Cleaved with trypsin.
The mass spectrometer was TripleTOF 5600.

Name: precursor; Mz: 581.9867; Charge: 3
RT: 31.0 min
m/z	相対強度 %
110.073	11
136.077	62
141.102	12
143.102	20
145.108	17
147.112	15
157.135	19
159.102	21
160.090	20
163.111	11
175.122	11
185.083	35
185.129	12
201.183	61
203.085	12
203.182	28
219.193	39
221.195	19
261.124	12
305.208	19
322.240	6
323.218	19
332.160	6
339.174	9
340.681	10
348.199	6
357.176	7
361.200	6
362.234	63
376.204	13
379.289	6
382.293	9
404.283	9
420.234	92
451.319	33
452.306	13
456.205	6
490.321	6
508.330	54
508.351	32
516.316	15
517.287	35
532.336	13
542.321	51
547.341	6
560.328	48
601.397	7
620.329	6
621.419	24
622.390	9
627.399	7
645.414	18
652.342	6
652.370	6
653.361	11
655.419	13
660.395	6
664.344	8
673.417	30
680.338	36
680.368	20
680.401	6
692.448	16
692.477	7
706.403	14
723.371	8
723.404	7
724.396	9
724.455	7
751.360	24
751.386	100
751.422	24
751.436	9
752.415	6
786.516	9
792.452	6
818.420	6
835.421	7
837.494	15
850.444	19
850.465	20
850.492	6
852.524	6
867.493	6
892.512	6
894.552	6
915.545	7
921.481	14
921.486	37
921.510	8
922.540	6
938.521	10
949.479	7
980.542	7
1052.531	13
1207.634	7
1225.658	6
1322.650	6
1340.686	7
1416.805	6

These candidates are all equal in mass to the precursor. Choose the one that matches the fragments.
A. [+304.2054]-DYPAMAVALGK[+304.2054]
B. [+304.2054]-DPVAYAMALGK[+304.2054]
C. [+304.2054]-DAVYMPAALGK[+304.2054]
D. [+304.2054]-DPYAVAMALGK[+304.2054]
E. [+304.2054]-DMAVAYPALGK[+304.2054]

Which one? D, [+304.2054]-DPYAVAMALGK[+304.2054]. Count the b and y ions that match: 8 for A, 10 for B, 6 for C, 12 for D and 6 for E.

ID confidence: high, 99%
Identified fragments: 136.077 = imm. Y, 332.160 = PYA internal, 420.234 = b1, 451.319 = y1, 508.330 = y2, 517.287 = b2, 621.419 = y3, 652.370 = a3, 680.368 = b3, 692.448 = y4, 751.386 = b4, 850.465 = b5, 894.552 = y6, 921.510 = b6, 1052.531 = b7